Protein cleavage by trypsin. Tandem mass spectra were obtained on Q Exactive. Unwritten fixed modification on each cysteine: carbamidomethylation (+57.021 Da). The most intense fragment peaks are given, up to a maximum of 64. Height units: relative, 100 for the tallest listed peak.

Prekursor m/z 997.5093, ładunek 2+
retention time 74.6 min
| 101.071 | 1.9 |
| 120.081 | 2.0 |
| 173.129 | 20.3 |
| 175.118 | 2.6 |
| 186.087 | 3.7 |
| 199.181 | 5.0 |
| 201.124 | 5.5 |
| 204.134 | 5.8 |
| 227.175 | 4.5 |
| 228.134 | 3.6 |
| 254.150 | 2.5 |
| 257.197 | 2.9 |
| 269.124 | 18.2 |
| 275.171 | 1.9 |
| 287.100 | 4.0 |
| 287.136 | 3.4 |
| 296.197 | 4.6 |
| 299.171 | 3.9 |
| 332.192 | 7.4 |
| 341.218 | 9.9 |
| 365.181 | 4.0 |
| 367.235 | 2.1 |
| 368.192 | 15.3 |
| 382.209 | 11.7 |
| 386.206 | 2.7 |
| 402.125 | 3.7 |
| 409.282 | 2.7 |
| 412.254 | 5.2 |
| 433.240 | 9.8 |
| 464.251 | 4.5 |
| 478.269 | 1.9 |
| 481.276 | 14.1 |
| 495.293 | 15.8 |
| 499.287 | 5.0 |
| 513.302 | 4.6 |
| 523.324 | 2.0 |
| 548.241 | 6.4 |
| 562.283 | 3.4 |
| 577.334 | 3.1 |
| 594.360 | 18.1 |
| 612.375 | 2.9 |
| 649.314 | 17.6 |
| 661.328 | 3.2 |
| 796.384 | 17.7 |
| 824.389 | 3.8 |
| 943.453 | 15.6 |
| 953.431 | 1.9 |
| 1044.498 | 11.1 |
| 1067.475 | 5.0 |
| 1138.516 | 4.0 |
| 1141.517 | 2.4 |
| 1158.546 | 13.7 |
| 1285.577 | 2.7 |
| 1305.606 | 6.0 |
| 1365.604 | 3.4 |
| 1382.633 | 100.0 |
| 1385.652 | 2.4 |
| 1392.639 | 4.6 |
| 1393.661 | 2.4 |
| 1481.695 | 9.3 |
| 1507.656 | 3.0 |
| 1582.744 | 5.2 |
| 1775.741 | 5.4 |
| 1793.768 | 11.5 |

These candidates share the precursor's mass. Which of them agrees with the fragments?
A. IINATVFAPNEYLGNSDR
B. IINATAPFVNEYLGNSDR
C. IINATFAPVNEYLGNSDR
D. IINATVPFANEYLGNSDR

IINATVPFANEYLGNSDR, candidate D. b and y ions with a match: 14 for A, 12 for B, 12 for C and 16 for D.

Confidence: probable
What each peak is: 175.12 y1; 548.24 y5; 661.33 y6; 824.39 y7; 953.43 y8; 1067.48 y9; 1138.52 y10; 1285.58 y11; 1382.63 y12; 1481.70 y13; 1582.74 y14; 227.18 b2; 341.22 b3; 412.25 b4; 513.30 b5; 612.38 b6; 1365.60 y12-NH3; 495.29 b5-H2O; 594.36 b6-H2O; 199.18 a2; 173.13 internal TV-CO; 186.09 internal NA; 201.12 internal TV; 228.13 internal IN; 269.12 internal NAT-H2O; 287.14 internal NAT; 299.17 internal INA; 120.08 imm(F)